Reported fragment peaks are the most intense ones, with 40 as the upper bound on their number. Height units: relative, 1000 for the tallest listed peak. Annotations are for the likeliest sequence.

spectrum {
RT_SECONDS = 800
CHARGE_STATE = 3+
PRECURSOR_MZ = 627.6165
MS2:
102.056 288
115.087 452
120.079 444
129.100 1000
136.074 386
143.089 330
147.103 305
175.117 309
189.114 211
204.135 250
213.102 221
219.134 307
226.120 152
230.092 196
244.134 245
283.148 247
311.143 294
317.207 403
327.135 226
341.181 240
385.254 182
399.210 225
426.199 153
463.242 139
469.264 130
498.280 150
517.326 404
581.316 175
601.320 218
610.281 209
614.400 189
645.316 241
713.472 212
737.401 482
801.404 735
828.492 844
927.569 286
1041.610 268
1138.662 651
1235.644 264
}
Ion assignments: y1 at 175.117, y3 at 399.210, y4 at 498.280, y5 at 645.316, y7 at 801.404, y5-64 at 581.316, y7-64 at 737.401, a2 at 115.087, imm(F) at 120.079
Putative peptide: AANDSFAANW[+31.9898]GVM[+15.9949]VSHR, 35%

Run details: Proteolysis: trypsin.